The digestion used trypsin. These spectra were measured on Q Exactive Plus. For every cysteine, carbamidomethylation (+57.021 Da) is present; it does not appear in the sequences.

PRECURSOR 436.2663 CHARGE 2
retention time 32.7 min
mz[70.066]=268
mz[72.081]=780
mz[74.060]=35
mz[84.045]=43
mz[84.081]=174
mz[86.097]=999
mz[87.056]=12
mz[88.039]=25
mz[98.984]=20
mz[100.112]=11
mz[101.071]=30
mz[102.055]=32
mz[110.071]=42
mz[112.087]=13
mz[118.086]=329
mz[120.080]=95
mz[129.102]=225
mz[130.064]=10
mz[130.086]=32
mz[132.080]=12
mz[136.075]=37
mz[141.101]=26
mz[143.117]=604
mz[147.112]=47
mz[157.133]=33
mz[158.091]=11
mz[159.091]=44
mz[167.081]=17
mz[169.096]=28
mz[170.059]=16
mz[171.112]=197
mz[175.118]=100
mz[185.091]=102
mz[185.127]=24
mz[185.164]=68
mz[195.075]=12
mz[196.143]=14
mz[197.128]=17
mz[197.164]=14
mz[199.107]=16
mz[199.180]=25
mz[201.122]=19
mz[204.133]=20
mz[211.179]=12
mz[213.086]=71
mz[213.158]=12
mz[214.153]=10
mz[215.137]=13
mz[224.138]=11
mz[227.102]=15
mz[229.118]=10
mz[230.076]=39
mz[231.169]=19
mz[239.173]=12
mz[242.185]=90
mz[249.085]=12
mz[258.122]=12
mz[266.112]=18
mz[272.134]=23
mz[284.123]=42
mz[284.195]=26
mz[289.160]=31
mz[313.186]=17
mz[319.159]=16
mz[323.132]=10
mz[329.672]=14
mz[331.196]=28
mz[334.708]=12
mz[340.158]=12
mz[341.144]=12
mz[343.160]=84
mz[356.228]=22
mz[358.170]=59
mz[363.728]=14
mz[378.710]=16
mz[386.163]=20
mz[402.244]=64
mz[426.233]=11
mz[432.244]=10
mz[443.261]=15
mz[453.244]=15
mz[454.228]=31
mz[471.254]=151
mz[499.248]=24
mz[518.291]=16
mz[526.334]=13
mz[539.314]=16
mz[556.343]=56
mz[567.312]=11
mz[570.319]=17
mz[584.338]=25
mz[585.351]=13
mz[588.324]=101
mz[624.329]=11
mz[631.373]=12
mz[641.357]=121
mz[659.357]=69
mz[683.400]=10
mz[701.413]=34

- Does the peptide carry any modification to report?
  Nope.

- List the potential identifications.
  AVLKNDLV
Confidence: high

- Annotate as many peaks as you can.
  86.097 is imm L/I; 72.081 is imm V; 143.117 is a2; 118.086 is y1; 171.112 is b2; 84.081 is imm K-NH3; 471.254 is internal LKND; 641.357 is b6; 588.324 is y5; 242.185 is internal LK; 343.160 is internal NDL; 358.170 is internal KND; 230.076 is internal ND; 701.413 is y6; 284.195 is b3; 88.039 is imm D; 356.228 is internal LKN; 201.122 is internal DL-CO; 231.169 is y2; 570.319 is y5-H2O; 526.334 is b5; 213.158 is y2-H2O; 87.056 is imm N; 624.329 is b6-NH3; 229.118 is internal DL; 683.400 is y6-H2O

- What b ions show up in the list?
  b2, b3, b5 and b6.

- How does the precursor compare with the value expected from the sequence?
  Calc. m/z 436.2660, error +0.7 ppm.

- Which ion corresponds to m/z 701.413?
  The identity of the m/z 701.413 peak is y6: the last 6 residues (LKNDLV), charge 1+.